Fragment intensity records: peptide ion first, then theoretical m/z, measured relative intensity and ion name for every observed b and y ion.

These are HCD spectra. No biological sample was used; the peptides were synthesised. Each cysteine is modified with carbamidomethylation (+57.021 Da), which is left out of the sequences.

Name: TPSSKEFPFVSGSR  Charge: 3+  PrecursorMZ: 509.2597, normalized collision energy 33
175.119/70 y1
199.108/130 b2
203.606/20 y4^2+
253.140/20 y5^2+
262.151/30 y2
286.140/20 b3
319.172/150 y3
375.201/210 y7^2+
406.204/1000 y4
437.719/100 b8^2+
448.735/20 y8^2+
501.267/30 b5
505.273/760 y5
511.253/80 b9^2+
577.304/30 y10^2+
630.309/50 b6
652.341/390 y6
664.336/110 y12^2+
676.330/90 b13^2+
712.862/60 y13^2+
749.394/380 y7
777.378/120 b7
874.430/10 b8
896.462/100 y8
1021.499/80 b9
1025.505/80 y9

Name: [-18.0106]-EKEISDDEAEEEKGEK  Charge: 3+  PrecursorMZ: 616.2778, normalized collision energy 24
147.113/70 y1
231.140/30 y4^2+
240.134/310 b2
333.177/80 y3
369.177/200 b3
424.703/60 y7^2+
460.222/140 y8^2+
461.272/50 y4
482.261/270 b4
524.743/140 y9^2+
569.293/50 b5
582.257/150 y10^2+
590.314/50 y5
639.770/160 y11^2+
683.286/1000 y12^2+
719.357/150 y6
739.828/370 y13^2+
799.347/100 b7
804.350/580 y14^2+
848.400/140 y7
850.860/120 b15^2+
919.437/90 y8
928.389/90 b8
999.427/70 b9

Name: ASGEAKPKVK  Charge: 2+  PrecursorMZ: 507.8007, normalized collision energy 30
147.113/510 y1
159.076/250 b2
246.181/180 y2
335.734/80 y6^2+
345.140/230 b4
374.276/50 y3
400.255/60 y7^2+
416.178/150 b5
428.766/670 y8^2+
434.748/80 b9^2+
471.329/560 y4
472.282/1000 y9^2+
544.273/70 b6
599.424/230 y5
670.461/490 y6
769.420/130 b8
799.504/120 y7
856.525/400 y8
868.489/370 b9
943.557/60 y9

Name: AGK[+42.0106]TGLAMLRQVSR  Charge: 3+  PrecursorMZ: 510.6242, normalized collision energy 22
129.066/20 b2
299.171/220 b3
400.219/70 b4
445.255/20 y7^2+
480.774/60 y8^2+
537.316/50 y9^2+
565.827/470 y10^2+
570.325/10 b6
616.351/1000 y11^2+
701.403/130 y12^2+
729.914/100 y13^2+

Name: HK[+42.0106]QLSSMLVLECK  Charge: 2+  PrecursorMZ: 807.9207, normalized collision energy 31
147.113/130 y1
307.143/860 y2
308.172/1000 b2
427.713/30 b7^2+
436.186/260 y3
484.255/200 b8^2+
533.789/100 b9^2+
549.270/470 y4
636.346/40 b5
648.339/220 y5
723.378/80 b6
739.391/30 y12^2+
761.423/110 y6
854.419/350 b7
892.463/40 y7
967.503/530 b8
979.495/90 y8
1066.571/770 b9
1179.611/420 y10
1307.670/430 y11
1308.698/290 b11
1468.729/30 b12
1477.775/160 y12

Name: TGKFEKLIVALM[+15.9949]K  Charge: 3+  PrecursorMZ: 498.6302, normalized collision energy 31
147.113/130 y1
159.076/130 b2
287.171/120 b3
294.148/410 y2
346.192/50 b6^2+
402.734/480 b7^2+
407.232/320 y3
434.240/190 b4
459.276/240 b8^2+
466.304/60 y8^2+
478.269/680 y4
530.825/40 y9^2+
544.329/90 b10^2+
563.282/280 b5
577.338/1000 y5
600.871/40 b11^2+
604.360/180 y10^2+
668.407/40 y11^2+
690.422/470 y6
691.377/280 b6
696.918/70 y12^2+
803.506/120 y7
804.461/390 b7
917.545/90 b8
1087.651/50 b10